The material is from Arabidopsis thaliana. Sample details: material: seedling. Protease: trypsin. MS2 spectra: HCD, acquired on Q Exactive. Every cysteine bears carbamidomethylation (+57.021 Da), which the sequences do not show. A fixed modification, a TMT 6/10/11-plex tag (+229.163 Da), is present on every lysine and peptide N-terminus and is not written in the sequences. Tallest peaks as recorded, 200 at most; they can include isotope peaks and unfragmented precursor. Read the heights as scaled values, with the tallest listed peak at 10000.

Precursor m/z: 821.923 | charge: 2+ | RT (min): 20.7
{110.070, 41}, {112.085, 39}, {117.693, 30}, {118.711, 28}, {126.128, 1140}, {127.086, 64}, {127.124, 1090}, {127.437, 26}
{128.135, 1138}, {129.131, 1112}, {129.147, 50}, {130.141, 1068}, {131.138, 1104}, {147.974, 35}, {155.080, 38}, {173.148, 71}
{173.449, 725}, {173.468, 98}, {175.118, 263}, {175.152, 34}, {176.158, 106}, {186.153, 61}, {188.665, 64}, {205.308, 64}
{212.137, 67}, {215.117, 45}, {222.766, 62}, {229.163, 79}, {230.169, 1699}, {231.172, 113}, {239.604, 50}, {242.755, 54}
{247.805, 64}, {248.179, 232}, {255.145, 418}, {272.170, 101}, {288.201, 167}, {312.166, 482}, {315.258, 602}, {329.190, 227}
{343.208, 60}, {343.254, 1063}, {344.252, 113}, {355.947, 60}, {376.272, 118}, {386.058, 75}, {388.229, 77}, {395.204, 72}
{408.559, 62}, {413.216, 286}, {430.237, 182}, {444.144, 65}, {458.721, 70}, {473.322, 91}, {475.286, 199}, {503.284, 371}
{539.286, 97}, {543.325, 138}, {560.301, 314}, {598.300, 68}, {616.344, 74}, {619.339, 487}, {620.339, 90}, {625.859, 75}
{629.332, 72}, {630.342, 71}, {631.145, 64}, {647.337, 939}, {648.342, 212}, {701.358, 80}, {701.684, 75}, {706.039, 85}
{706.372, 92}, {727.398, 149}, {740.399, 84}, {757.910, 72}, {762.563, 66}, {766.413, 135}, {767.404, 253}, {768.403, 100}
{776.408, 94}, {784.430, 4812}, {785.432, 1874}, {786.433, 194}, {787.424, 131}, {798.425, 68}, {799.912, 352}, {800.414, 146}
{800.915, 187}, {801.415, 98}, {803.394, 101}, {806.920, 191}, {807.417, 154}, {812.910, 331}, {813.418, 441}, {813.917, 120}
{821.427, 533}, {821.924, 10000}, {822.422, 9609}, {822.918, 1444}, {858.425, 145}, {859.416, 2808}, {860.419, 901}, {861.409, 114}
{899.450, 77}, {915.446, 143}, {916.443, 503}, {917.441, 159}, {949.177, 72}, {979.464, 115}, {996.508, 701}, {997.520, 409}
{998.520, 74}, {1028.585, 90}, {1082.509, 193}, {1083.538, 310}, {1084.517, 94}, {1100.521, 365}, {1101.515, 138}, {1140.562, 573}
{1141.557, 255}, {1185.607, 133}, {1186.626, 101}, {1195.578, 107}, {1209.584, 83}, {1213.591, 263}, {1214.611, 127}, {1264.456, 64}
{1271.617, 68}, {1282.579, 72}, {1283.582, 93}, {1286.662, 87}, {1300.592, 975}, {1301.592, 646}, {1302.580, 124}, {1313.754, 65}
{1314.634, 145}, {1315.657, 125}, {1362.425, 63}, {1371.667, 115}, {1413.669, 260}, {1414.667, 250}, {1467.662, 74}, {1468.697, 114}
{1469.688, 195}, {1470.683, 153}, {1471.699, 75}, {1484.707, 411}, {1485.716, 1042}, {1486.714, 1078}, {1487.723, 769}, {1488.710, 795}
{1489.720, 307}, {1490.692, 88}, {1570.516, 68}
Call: LCGSPDGPSITGPR (confidence 99%)
Modifications: only the fixed ones; Elemental formula: C66[13C]4H116N19[15N]O23S; Calculated monoisotopic mass: 1641.8347 Da; Backbone bonds with an ion: 12 of 13
Assignments: 112.085 (R-17 immonium), 126.128 (tag reporter), 127.086 (GP-28 internal), 127.124 (tag reporter), 128.135 (tag reporter), 129.131 (tag reporter), 130.141 (tag reporter), 131.138 (tag reporter), 155.080 (GP internal), 175.118 (y1), 230.169 (whole tag), 231.172 (whole tag+i), 255.145 (y2-17), 272.170 (y2), 312.166 (y3-17), 315.258 (a1), 329.190 (y3), 343.254 (b1), 413.216 (y4-17), 430.237 (y4), 475.286 (a2), 503.284 (b2), 543.325 (y5), 560.301 (b3), 619.339 (a4), 620.339 (a4+i), 629.332 (b4-18), 647.337 (b4), 648.342 (b4+i), 727.398 (y7), 766.413 (y8-18), 767.404 (y8-17), 768.403 (y8-17+i), 784.430 (y8), 785.432 (y8+i), 786.433 (y8+2i), 812.910 (p-18^2), 813.418 (p-17^2), 813.917 (p-17^2+i), 821.924 (p^2), 822.422 (p^2+i), 822.918 (p^2+2i), 859.416 (b6), 860.419 (b6+i), 899.450 (y9), 916.443 (b7), 917.441 (b7+i), 979.464 (y10-17), 996.508 (y10), 997.520 (y10+i), 998.520 (y10+2i), 1082.509 (b9-18), 1083.538 (y11), 1100.521 (b9), 1101.515 (b9+i), 1140.562 (y12), 1141.557 (y12+i), 1185.607 (a10), 1195.578 (b10-18), 1213.591 (b10), 1282.579 (y13-18), 1283.582 (y13-17), 1286.662 (a11), 1300.592 (y13), 1301.592 (y13+i), 1314.634 (b11), 1371.667 (b12), 1468.697 (b13), 1469.688 (b13+i), 1470.683 (b13+2i), 1471.699 (b13+3i)